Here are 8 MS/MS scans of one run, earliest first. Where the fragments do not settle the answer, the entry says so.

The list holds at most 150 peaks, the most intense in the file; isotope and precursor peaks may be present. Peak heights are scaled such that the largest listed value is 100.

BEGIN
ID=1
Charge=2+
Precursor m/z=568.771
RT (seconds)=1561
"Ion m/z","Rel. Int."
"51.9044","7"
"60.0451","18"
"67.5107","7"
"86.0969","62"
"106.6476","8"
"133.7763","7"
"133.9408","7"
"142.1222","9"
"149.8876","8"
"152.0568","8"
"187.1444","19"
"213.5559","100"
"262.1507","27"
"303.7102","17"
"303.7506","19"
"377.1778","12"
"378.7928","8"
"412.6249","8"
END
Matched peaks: 262.15 -> y2 | 377.18 -> y3 | 187.14 -> a2 | 60.05 -> imm S | 86.10 -> imm L/I
Best match: ITGM(+15.99)NNIDSR (low, 60%); something else (low, 40%)

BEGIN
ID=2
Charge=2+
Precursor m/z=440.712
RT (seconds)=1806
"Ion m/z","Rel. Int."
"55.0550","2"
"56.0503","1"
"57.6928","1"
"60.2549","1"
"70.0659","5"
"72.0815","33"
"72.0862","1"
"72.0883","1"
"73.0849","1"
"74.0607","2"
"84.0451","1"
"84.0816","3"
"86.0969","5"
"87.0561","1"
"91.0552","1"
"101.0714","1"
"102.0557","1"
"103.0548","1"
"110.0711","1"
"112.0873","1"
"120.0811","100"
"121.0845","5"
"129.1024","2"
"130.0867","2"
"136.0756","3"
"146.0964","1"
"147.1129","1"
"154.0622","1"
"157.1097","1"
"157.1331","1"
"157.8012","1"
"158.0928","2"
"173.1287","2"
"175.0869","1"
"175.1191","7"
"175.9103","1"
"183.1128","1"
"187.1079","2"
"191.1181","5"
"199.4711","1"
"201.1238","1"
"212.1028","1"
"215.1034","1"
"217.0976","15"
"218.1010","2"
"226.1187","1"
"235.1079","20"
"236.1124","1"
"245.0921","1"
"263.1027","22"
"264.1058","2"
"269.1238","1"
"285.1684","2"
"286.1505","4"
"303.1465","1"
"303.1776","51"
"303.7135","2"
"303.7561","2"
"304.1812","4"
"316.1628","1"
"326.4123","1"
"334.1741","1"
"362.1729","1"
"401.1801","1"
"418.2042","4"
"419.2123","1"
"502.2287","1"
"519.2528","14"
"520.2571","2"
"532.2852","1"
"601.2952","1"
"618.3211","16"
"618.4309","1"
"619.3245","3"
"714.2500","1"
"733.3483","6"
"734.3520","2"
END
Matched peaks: 175.12 -> y1 | 303.18 -> y2 | 418.20 -> y3 | 519.25 -> y4 | 618.32 -> y5 | 733.35 -> y6 | 263.10 -> b2 | 362.17 -> b3 | 157.11 -> y1-H2O | 158.09 -> y1-NH3 | 285.17 -> y2-H2O | 286.15 -> y2-NH3 | 401.18 -> y3-NH3 | 502.23 -> y4-NH3 | 601.30 -> y5-NH3 | 245.09 -> b2-H2O | 235.11 -> a2 | 334.17 -> a3 | 173.13 -> internal-VT-CO | 183.11 -> internal-VT-H2O | 187.11 -> internal-DV-CO | 201.12 -> internal-VT | 215.10 -> internal-DV | 72.08 -> imm V | 74.06 -> imm T | 84.05 -> imm Q-NH3 | 101.07 -> imm Q | 112.09 -> imm R-NH3 | 120.08 -> imm F | 73.08 -> imm V isotope | 121.08 -> imm F isotope | 236.11 -> a2 isotope | 264.11 -> b2 isotope | 304.18 -> y2 isotope | 520.26 -> y4 isotope | 619.32 -> y5 isotope | 734.35 -> y6 isotope
Best match: FDVTDQR (high, 99%)
Modified residues: none; Formula: C37H57N11O14; Matched intensity: 82%; Bonds covered: 6 of 6; Order not fixed by the main ion series: none

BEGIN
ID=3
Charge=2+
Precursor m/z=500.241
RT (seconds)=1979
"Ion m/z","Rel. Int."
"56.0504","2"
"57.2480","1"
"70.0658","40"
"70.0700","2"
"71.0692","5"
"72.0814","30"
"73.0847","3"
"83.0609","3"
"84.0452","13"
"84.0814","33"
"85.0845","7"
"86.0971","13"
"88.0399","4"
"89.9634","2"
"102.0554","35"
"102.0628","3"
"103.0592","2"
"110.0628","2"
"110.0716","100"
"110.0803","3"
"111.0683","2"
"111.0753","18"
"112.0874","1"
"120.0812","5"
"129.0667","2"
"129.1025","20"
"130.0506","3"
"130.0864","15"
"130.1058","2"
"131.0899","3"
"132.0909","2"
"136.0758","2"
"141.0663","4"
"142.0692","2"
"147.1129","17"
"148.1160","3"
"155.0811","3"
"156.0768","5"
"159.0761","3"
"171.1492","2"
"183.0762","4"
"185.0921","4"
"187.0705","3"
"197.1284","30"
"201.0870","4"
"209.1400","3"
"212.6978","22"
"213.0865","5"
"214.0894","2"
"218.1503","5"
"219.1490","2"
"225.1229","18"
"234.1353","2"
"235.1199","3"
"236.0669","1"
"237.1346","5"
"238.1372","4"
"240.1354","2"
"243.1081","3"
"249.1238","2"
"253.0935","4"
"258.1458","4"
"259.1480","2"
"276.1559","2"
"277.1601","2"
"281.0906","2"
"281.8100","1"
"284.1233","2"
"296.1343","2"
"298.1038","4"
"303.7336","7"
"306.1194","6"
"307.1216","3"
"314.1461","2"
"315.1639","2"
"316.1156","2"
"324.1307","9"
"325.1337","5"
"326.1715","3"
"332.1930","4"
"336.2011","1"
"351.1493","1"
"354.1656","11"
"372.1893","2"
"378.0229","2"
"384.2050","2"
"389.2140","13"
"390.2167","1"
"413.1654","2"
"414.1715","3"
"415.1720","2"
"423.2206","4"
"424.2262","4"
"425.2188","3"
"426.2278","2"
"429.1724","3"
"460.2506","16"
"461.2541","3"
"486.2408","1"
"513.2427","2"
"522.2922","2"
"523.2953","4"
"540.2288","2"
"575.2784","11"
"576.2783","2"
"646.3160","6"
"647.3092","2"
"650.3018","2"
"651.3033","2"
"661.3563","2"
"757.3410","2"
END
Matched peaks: 147.11 -> y1 | 218.15 -> y2 | 332.19 -> y3 | 389.21 -> y4 | 460.25 -> y5 | 575.28 -> y6 | 646.32 -> y7 | 225.12 -> b2 | 354.17 -> b3 | 540.23 -> b5 | 129.10 -> y1-H2O | 130.09 -> y1-NH3 | 315.16 -> y3-NH3 | 372.19 -> y4-NH3 | 757.34 -> y8-H2O | 84.05 -> a1 | 197.13 -> a2 | 326.17 -> a3 | 243.11 -> internal-AGN | 298.10 -> internal-EAD-H2O | 314.15 -> internal-AGNA | 316.12 -> internal-EAD | 84.08 -> imm K-NH3 | 86.10 -> imm L/I | 88.04 -> imm D | 102.06 -> imm E | 85.08 -> imm K-NH3 isotope | 103.06 -> imm E isotope | 130.11 -> y1-H2O isotope | 131.09 -> y1-NH3 isotope | 148.12 -> y1 isotope | 390.22 -> y4 isotope | 461.25 -> y5 isotope | 576.28 -> y6 isotope
Best match: (-17.03)-QLEADAGNAK (high, 99%)
Modified residues: cyclisation to pyroglutamate on the N-terminus; Formula: C41H66N12O17; Matched intensity: 43%; Bonds covered: 8 of 9; Order not fixed by the main ion series: Q1-L2

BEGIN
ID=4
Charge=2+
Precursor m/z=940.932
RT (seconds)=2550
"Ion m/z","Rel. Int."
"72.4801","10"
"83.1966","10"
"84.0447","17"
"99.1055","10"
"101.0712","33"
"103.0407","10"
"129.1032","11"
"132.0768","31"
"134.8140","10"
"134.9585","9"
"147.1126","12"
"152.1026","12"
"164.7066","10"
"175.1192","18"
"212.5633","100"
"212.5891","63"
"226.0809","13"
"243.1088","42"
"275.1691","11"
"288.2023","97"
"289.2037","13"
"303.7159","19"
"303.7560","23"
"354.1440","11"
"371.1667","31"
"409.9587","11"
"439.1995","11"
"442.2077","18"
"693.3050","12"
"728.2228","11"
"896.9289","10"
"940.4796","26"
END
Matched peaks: 147.11 -> y1 | 693.31 -> y6 | 243.11 -> b2 | 371.17 -> b3 | 442.21 -> b4 | 129.10 -> y1-H2O | 226.08 -> b2-NH3 | 354.14 -> b3-NH3 | 84.04 -> imm Q-NH3 | 101.07 -> imm Q
Best match: NQQAANFDVSITNDTDK (fairly high, 90%)
Modified residues: none; Formula: C77H121N23O32; Matched intensity: 28%; Bonds covered: 5 of 16; Order not fixed by the main ion series: N1-Q2, A5-I11, T12-D16

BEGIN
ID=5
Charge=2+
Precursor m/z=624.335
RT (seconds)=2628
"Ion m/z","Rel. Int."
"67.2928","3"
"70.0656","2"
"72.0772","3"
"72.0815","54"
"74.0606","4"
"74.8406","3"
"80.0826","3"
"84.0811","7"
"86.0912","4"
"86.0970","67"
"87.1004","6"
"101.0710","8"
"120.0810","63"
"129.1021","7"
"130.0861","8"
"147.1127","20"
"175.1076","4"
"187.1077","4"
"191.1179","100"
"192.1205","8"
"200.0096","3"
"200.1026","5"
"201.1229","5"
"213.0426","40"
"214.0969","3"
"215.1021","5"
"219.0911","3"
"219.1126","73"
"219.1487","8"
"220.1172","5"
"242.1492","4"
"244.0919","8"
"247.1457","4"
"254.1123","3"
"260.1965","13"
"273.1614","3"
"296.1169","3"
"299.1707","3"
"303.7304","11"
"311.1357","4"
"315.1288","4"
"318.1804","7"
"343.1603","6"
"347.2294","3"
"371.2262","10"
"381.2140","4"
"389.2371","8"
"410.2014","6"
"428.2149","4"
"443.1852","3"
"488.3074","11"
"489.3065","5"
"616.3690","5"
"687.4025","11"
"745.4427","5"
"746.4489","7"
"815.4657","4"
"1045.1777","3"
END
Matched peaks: 147.11 -> y1 | 260.20 -> y2 | 389.24 -> y3 | 488.31 -> y4 | 616.37 -> y5 | 687.40 -> y6 | 815.47 -> y7 | 219.11 -> b2 | 318.18 -> b3 | 129.10 -> y1-H2O | 130.09 -> y1-NH3 | 371.23 -> y3-H2O | 191.12 -> a2 | 187.11 -> internal-VD-CO | 200.10 -> internal-QA | 215.10 -> internal-VD | 219.15 -> internal-FV-CO | 244.09 -> internal-DQ | 247.15 -> internal-FV | 299.17 -> internal-AQV | 315.13 -> internal-DQA | 343.16 -> internal-VDQ | 428.21 -> internal-AQVE | 443.19 -> internal-DQAQ | 72.08 -> imm V | 84.08 -> imm K-NH3 | 86.10 -> imm L/I | 101.07 -> imm Q | 120.08 -> imm F | 87.10 -> imm L/I isotope | 192.12 -> a2 isotope | 220.12 -> b2 isotope | 489.31 -> y4 isotope
Best match: AFVDQAQVELK (high, 99%)
Modified residues: none; Formula: C56H90N14O18; Matched intensity: 81%; Bonds covered: 9 of 10; Order not fixed by the main ion series: A1-F2

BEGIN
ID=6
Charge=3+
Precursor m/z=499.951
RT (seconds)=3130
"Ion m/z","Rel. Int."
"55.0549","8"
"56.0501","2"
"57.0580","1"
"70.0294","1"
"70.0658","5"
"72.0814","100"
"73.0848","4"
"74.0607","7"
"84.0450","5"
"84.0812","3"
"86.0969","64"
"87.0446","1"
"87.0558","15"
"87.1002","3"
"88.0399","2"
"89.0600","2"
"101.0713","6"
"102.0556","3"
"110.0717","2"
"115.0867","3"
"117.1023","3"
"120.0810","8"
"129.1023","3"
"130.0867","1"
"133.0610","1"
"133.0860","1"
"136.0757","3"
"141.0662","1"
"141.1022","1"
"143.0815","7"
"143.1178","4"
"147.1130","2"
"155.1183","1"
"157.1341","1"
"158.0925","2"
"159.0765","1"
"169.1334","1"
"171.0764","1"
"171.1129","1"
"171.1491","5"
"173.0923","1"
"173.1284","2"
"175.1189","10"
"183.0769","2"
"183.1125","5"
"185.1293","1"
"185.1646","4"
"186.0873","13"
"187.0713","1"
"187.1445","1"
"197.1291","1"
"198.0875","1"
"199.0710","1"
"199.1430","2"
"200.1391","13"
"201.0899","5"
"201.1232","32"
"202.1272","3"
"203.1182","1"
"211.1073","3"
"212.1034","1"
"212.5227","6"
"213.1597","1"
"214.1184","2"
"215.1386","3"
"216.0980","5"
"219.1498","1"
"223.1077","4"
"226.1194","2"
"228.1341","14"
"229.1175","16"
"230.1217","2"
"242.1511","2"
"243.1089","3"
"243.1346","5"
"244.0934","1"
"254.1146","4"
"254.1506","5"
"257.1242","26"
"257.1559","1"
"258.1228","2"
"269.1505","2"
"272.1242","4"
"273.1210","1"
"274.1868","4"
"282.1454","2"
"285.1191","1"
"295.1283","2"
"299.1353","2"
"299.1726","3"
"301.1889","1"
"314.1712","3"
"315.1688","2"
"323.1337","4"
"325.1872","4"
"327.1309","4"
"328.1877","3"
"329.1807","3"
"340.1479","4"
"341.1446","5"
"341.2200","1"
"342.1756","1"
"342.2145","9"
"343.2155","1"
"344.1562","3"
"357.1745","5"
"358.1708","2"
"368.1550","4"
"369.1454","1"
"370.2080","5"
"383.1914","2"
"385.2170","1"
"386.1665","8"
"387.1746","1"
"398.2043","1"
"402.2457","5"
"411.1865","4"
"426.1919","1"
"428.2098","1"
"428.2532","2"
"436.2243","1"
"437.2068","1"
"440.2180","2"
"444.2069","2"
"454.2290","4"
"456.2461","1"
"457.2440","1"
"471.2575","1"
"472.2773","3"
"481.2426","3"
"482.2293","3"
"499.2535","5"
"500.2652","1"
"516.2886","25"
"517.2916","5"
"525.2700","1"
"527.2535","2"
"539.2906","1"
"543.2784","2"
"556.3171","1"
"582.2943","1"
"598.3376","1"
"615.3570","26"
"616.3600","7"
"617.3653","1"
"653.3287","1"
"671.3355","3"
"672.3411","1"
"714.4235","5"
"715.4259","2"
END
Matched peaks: 175.12 -> y1 | 274.19 -> y2 | 402.25 -> y3 | 516.29 -> y4 | 615.36 -> y5 | 714.42 -> y6 | 229.12 -> b2 | 328.19 -> b3 | 456.25 -> b4 | 543.28 -> b5 | 671.34 -> b7 | 158.09 -> y1-NH3 | 385.22 -> y3-NH3 | 211.11 -> b2-H2O | 525.27 -> b5-H2O | 653.33 -> b7-H2O | 88.04 -> a1 | 201.12 -> a2 | 428.25 -> a4 | 157.13 -> internal-AL-CO | 171.15 -> internal-VV-CO | 185.13 -> internal-AL | 185.16 -> internal-LV-CO | 198.09 -> internal-QS-H2O | 199.14 -> internal-VV | 200.14 -> internal-VQ-CO | 213.16 -> internal-LV | 214.12 -> internal-VN | 216.10 -> internal-QS | 228.13 -> internal-VQ | 242.15 -> internal-GAL | 243.11 -> internal-NQ | 273.12 -> internal-QSG | 315.17 -> internal-VQS | 329.18 -> internal-SGAL | 341.22 -> internal-LVQ | 342.18 -> internal-VNQ | 344.16 -> internal-QSGA | 72.08 -> imm V | 84.05 -> imm Q-NH3 | 86.10 -> imm L/I | 87.06 -> imm N | 101.07 -> imm Q | 73.08 -> imm V isotope | 87.10 -> imm L/I isotope | 202.13 -> a2 isotope | 230.12 -> b2 isotope | 517.29 -> y4 isotope | 616.36 -> y5 isotope | 617.37 -> y5 2nd isotope | 672.34 -> b7 isotope | 715.43 -> y6 isotope
Best match: DLVQSGALVVNQVR (high, 99%)
Modified residues: none; Formula: C64H112N20O21; Matched intensity: 59%; Bonds covered: 11 of 13; Order not fixed by the main ion series: D1-L2, G6-A7

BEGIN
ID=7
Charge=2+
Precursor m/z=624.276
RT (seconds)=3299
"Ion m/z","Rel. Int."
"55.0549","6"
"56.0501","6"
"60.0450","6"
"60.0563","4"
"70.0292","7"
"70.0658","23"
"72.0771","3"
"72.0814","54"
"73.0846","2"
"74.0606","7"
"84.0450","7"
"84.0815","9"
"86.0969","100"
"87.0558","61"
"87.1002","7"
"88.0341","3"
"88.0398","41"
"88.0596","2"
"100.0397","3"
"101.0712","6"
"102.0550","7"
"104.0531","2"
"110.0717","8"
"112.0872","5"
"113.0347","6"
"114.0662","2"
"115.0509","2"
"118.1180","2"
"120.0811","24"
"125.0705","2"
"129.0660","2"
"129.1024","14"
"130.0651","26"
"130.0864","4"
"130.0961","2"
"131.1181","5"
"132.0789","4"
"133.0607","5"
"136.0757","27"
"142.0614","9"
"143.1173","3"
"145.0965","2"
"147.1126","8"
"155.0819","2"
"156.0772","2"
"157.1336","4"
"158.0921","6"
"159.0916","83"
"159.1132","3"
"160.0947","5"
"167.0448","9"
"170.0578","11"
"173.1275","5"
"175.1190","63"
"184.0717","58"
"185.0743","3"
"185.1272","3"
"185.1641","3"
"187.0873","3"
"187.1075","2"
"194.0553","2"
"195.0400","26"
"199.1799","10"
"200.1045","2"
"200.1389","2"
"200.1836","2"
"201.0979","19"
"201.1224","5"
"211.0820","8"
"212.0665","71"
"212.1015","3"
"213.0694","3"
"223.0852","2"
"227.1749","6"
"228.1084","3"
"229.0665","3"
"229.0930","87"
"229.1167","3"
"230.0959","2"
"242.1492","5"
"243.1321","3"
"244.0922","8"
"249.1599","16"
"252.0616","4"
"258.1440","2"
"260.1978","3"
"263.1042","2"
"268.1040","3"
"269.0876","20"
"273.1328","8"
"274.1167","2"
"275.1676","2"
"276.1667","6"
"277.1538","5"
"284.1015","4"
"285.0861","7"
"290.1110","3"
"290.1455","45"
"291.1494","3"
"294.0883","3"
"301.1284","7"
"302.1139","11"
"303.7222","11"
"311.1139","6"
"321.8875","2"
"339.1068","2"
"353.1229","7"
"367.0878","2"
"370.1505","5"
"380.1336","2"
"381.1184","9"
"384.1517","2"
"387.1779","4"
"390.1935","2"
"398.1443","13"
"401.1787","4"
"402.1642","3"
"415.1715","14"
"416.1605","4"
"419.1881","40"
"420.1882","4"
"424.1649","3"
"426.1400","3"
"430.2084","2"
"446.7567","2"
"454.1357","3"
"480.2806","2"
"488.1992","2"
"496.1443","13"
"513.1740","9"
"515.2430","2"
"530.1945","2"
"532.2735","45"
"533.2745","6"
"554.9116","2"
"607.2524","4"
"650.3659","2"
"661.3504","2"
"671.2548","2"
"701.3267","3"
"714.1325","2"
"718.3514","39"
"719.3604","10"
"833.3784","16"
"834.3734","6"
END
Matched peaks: 175.12 -> y1 | 290.15 -> y2 | 419.19 -> y3 | 532.27 -> y4 | 718.35 -> y5 | 833.38 -> y6 | 229.09 -> b2 | 415.17 -> b3 | 530.19 -> b4 | 158.09 -> y1-NH3 | 401.18 -> y3-H2O | 402.16 -> y3-NH3 | 515.24 -> y4-NH3 | 701.33 -> y5-NH3 | 211.08 -> b2-H2O | 212.07 -> b2-NH3 | 398.14 -> b3-NH3 | 513.17 -> b4-NH3 | 87.06 -> a1 | 201.10 -> a2 | 387.18 -> a3 | 243.13 -> internal-LE | 273.13 -> internal-NW-CO | 274.12 -> internal-WD-CO | 301.13 -> internal-NW | 302.11 -> internal-WD | 84.05 -> imm E-H2O | 86.10 -> imm L/I | 88.04 -> imm D | 102.06 -> imm E | 112.09 -> imm R-NH3 | 159.09 -> imm W | 87.10 -> imm L/I isotope | 160.09 -> imm W isotope | 213.07 -> b2-NH3 isotope | 230.10 -> b2 isotope | 291.15 -> y2 isotope | 420.19 -> y3 isotope | 533.27 -> y4 isotope | 719.36 -> y5 isotope
Best match: NNWDWLEDR (high, 99%)
Modified residues: none; Formula: C55H74N16O18; Matched intensity: 56%; Bonds covered: 7 of 8; Order not fixed by the main ion series: none

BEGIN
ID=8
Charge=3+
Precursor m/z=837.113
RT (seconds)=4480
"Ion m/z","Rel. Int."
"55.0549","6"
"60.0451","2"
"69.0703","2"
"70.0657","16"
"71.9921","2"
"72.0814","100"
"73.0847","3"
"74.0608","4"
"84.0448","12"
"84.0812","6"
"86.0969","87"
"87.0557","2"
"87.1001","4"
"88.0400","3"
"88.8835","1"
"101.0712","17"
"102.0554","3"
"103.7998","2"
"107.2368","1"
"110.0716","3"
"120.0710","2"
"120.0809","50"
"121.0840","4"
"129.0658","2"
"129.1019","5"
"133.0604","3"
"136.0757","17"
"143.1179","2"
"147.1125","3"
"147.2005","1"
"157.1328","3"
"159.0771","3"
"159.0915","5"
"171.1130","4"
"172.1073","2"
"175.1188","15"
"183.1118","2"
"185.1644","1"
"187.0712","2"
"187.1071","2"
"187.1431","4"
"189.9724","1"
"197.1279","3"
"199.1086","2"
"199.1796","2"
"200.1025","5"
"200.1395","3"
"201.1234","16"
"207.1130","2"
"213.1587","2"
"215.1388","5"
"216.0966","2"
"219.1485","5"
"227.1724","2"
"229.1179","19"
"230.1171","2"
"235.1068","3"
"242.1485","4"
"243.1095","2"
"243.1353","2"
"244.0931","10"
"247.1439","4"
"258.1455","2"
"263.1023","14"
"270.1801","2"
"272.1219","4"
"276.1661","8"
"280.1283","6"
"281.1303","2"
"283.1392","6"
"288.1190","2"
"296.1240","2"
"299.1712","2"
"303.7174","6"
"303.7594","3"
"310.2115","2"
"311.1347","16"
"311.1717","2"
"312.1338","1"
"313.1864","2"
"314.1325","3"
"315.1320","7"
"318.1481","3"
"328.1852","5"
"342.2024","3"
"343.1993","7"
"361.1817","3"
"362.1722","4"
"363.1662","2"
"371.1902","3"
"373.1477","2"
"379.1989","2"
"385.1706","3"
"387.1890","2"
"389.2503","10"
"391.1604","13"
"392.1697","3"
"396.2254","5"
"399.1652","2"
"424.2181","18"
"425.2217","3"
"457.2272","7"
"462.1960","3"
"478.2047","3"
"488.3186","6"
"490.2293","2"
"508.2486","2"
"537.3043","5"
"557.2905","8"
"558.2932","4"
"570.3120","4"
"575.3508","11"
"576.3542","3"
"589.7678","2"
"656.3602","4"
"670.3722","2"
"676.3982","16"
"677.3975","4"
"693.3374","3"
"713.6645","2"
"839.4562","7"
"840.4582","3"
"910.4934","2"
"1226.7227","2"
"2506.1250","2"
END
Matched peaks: 175.12 -> y1 | 276.17 -> y2 | 389.25 -> y3 | 488.32 -> y4 | 575.35 -> y5 | 676.40 -> y6 | 839.46 -> y7 | 910.49 -> y8 | 200.10 -> b2 | 311.13 -> b4-NH3 | 424.22 -> b5-NH3 | 537.30 -> b6-NH3 | 670.37 -> b13-NH3++ | 101.07 -> a1 | 172.11 -> a2 | 129.07 -> internal-AG | 143.12 -> internal-GL-CO | 159.08 -> internal-EG-CO | 171.11 -> internal-GL | 185.16 -> internal-LV-CO | 187.07 -> internal-EG | 187.11 -> internal-SV | 187.14 -> internal-LT-CO | 197.13 -> internal-LT-H2O | 207.11 -> internal-AY-CO | 213.16 -> internal-LV | 215.14 -> internal-LT | 216.10 -> internal-DQ-CO | 219.15 -> internal-VF-CO | 235.11 -> internal-AY | 242.15 -> internal-GAL | 244.09 -> internal-DQ | 247.14 -> internal-VF | 258.15 -> internal-KE | 263.10 -> internal-FD | 270.18 -> internal-GLV | 313.19 -> internal-AGAL | 315.13 -> internal-DQA | 362.17 -> internal-VFD | 363.17 -> internal-QAY | 387.19 -> internal-KEE | 391.16 -> internal-FDQ | 462.20 -> internal-FDQA | 490.23 -> internal-VFDQ | 60.05 -> imm S | 72.08 -> imm V | 74.06 -> imm T | 84.04 -> imm E-H2O | 84.08 -> imm K-NH3 | 86.10 -> imm L/I | 88.04 -> imm D | 102.06 -> imm E | 120.08 -> imm F | 136.08 -> imm Y | 73.08 -> imm V isotope | 87.10 -> imm L/I isotope | 121.08 -> imm F isotope | 425.22 -> b5-NH3 isotope | 576.35 -> y5 isotope | 677.40 -> y6 isotope | 840.46 -> y7 isotope
Best match: QAGALLKEEGLVFDQAYTSVLTR (fairly high, 90%)
Modified residues: none; Formula: C112H181N29O36; Matched intensity: 71%; Bonds covered: 9 of 22; Order not fixed by the main ion series: Q1-A2, G3-Q15
Looks chimeric with: DLVELYWQVADPTDATGQFADR (3+), giving 229.12 -> b2 | 328.19 -> b3 | 361.18 -> y3 | 457.23 -> b4 | 508.25 -> y4 | 570.31 -> b5

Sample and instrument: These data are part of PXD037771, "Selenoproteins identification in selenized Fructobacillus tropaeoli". In terms of species, the sample is from Fructobacillus tropaeoli. Conditions of this sample: strain: CRL 2034; material: cell-free extract; medium: MRSf; time: 24 h growth; extract: size-exclusion chromatography selenium peak fraction, trypsin digest. Peptides were produced with trypsin as the protease. The fragmentation method was HCD, and the measurements were made on Q Exactive HF.